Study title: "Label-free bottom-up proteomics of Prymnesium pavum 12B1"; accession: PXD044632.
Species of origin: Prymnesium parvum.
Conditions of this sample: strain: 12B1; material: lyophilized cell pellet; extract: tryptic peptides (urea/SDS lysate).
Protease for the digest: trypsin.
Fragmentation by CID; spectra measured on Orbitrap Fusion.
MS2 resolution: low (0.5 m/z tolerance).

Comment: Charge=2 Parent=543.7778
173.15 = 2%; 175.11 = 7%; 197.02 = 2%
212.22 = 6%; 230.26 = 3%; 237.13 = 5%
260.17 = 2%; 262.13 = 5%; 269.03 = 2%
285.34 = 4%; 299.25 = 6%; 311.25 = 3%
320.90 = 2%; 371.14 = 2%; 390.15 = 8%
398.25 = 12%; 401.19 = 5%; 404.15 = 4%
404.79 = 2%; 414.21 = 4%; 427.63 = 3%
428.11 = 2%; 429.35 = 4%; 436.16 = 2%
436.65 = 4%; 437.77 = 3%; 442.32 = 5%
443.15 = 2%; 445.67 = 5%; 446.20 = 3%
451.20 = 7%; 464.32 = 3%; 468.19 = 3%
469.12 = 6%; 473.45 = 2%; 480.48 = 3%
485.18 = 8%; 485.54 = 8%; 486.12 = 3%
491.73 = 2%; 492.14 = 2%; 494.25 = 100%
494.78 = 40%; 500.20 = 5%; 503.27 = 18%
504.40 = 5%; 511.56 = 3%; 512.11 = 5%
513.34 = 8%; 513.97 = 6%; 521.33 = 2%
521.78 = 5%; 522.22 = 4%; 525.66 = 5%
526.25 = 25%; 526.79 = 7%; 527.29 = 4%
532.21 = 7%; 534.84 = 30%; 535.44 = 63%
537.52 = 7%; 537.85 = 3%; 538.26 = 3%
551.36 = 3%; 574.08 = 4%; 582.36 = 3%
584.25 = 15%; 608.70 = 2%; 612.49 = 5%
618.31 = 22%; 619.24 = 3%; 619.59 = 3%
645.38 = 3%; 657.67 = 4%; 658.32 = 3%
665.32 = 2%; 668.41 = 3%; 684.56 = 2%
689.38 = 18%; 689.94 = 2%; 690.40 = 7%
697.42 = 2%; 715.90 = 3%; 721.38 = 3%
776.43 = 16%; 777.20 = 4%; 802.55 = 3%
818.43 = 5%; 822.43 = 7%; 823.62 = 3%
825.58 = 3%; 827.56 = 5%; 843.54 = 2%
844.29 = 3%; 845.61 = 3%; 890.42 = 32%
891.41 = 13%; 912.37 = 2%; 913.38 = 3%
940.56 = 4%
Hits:
#1 VPNSADLQSR (prob. 99%)
Calculated mass: 1085.5465 Da
Mass error: -5.0 ppm
Explained intensity: 43%
What each peak is: y1 (175.11), b2 (197.02), y2 (262.13), b3 (311.25), y3 (390.15), b4 (398.25), b5-H2O (451.20), y9 2+ (494.25), y4 (503.27), y4 13C (504.40), parent-H2O 2+ (534.84), b6 (584.25), y5 (618.31), y5 13C (619.24), y6 (689.38), b7 (697.42), y7 (776.43), y8 (890.42), y8 13C (891.41), b9 (912.37)